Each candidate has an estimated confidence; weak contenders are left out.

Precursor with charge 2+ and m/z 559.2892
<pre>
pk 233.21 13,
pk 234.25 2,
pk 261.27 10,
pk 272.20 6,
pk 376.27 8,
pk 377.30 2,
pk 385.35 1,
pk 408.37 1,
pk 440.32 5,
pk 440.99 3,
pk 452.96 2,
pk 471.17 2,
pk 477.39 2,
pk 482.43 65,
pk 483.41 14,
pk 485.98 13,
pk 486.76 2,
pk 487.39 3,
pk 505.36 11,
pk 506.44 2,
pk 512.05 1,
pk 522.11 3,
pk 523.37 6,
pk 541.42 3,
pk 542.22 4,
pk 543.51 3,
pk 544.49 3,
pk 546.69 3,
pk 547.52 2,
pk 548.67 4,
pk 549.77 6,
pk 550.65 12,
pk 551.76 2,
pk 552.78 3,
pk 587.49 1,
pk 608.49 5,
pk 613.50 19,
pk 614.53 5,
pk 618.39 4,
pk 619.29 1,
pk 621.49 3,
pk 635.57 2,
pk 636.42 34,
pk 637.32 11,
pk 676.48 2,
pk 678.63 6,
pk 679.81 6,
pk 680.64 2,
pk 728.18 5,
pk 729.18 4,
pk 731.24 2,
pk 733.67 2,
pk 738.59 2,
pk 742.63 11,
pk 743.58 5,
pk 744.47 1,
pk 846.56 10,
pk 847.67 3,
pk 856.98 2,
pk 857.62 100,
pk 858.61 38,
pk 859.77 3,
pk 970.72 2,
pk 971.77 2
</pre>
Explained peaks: y2 +PR 272.20, y3 +L 385.35, y4 +P 482.43, y5 +M 613.50, y6 +E 742.63, y7 +D 857.62, y8++ +I 485.98, b2 +FI 261.27, b3 +D 376.27, b4 +E 505.36, b5 +M 636.42, b7 +PL 846.56, b4-H2O 487.39, b5-H2O 618.39, a2 233.21, a5 608.49, precursor-H2O++ 550.65, b3 iso1 377.30, y4 iso1 483.41, b4 iso1 506.44, y5 iso1 614.53, b5-H2O iso1 619.29, b5 iso1 637.32, y6 iso1 743.58, b7 iso1 847.67, y7 iso1 858.61
Match: FIDEMPLPR
Reliability: 99%
PTMs: none
Chemical formula: C51H80N12O14S
Calculated monoisotopic mass: 1116.5638 Da
Error: +0.1 ppm
Share of listed intensity explained: 79%
Backbone bonds with an ion: 7 of 8
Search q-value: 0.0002
Source protein: Uncharacterized protein (SELMODRAFT_131954, D8T4T5)
Residues: 104-112
Precursor neutral mass: 1116.564 Da
Order not shown by the fragments: P8-R9

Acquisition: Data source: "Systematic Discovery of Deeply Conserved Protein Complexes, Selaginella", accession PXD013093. The material is from Selaginella moellendorffii. The sample: run type: fraction series; material: green tissue; extract: native protein extract, size exclusion chromatography; fraction: SEC fraction 04. Protease for the digest: trypsin. These spectra were measured on Orbitrap Fusion Lumos. Low-resolution MS/MS; allow 0.5 m/z on fragment masses.